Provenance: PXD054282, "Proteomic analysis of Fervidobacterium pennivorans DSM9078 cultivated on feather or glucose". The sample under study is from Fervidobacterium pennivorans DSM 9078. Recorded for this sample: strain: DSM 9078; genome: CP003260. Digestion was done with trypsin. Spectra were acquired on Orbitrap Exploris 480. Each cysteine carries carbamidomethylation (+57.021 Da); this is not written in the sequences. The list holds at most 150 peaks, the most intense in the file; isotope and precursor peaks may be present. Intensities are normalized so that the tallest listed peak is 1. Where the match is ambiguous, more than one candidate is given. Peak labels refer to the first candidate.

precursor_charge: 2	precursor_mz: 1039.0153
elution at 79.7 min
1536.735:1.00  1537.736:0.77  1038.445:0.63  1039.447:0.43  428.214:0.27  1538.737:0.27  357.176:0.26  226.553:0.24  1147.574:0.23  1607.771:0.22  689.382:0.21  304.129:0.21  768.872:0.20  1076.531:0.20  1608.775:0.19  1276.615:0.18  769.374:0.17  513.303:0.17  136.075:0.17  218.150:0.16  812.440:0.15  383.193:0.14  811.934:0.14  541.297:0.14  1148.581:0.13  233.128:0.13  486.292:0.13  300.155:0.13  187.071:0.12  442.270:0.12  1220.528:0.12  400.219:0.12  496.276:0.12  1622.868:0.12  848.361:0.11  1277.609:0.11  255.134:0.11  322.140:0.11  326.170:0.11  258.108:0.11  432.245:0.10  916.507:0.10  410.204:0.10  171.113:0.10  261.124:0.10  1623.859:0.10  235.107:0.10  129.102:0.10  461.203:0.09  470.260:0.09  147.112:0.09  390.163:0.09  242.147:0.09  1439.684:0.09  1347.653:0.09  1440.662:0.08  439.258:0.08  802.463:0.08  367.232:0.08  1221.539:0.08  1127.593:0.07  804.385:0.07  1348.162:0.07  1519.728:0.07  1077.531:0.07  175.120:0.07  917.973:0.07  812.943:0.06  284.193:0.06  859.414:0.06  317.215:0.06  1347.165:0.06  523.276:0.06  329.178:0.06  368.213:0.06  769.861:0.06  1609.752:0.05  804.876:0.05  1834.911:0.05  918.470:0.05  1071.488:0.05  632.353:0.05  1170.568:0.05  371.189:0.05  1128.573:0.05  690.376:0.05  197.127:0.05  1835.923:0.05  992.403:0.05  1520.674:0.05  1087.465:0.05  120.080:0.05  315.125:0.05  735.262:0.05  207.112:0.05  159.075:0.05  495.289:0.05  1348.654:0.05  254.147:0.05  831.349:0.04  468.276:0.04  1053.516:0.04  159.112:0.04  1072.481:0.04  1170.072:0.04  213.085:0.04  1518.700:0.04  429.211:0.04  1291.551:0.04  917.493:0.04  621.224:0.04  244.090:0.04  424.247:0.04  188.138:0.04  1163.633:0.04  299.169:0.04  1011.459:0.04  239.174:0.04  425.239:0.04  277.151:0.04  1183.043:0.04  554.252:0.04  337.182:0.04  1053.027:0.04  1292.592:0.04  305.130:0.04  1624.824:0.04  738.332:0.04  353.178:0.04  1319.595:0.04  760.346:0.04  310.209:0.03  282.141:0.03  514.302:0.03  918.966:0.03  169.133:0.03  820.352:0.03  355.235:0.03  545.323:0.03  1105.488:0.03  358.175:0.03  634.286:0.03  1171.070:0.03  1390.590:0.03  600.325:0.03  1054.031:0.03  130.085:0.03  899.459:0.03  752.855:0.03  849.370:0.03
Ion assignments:
147.112  y1
218.150  y2
317.215  y3
432.245  y4
545.323  y5
689.382  y7
802.463  y8
916.507  y9
1076.531  y10
1147.574  y11
1276.615  y12
1439.684  y13
1536.735  y14
768.872  y14^2
1607.771  y15
804.385  y15^2
187.071  b2
300.155  b3
357.176  b4
470.260  b5
541.297  b6
129.102  y1-18
130.085  y1-17
282.141  b3-18
159.075  a2
513.303  a6
171.113  internal-IG
233.128  internal-PY-28
242.147  internal-GLA
261.124  internal-PY
355.235  internal-IGLA
390.163  internal-PYE
461.203  internal-APYE
136.075  Y immonium
514.302  a6+i
769.374  y14^2+i
1077.531  y10+i
1148.581  y11+i
1277.609  y12+i
1537.736  y14+i
1538.737  y14+2i
1608.775  y15+i
Match: GEIGLAPYEACNLGSIDVAK (high)
Elemental formula: C90H145N23O31S
Backbone bonds with an ion: 17 of 19
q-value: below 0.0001
From protein: Vitamin B12-dependent ribonucleotide reductase (Ferpe_0850, H9UBS3)
Location: 332-351
Termini: one end was not made by the enzyme
Order not shown by the fragments: G1-E2, G14-S15